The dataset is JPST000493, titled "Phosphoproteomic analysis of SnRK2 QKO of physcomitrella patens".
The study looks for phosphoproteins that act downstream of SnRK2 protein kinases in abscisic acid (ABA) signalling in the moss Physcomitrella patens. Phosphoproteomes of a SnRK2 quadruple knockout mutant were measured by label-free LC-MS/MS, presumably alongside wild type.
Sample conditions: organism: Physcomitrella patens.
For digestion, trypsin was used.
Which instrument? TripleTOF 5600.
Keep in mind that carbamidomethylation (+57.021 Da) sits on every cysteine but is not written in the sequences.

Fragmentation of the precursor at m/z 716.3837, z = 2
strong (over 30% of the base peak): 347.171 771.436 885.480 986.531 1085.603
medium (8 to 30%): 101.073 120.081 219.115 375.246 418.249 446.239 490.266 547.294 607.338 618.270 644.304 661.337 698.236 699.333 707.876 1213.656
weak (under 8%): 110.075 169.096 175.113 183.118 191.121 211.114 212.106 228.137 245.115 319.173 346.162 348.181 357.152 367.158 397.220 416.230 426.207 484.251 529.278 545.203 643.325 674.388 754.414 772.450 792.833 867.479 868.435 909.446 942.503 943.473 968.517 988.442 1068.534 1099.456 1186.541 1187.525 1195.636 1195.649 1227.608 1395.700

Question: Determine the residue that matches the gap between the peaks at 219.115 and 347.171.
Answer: Gap 128.056: glutamine (Q), residue mass 128.059.

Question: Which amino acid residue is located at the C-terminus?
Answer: Arginine (R)

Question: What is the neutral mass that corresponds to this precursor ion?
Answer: 1430.753 Da, which is the difference m/z − 1.00728 multiplied by 2.

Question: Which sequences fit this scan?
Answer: {"FAQVTNPAIDSLR": "99%"}

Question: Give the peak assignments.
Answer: 771.436 y7, 986.531 y9, 1085.603 y10, 885.480 y8, 347.171 b3, 490.266 y4, 120.081 F immonium, 446.239 b4, 661.337 b6, 707.876 precursor-NH3++, 607.338 y11++, 547.294 b5, 418.249 a4, 1213.656 y11, 219.115 b2, 644.304 b6-NH3, 191.121 a2, 674.388 y6, 643.325 b6-H2O, 529.278 b5-H2O, 1195.649 y11-H2O, 942.503 b9, 754.414 y7-NH3, 319.173 a3, 968.517 y9-H2O, 228.137 QV internal, 212.106 NP internal, 867.479 y8-H2O, 169.096 PA internal

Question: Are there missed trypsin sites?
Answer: There are none.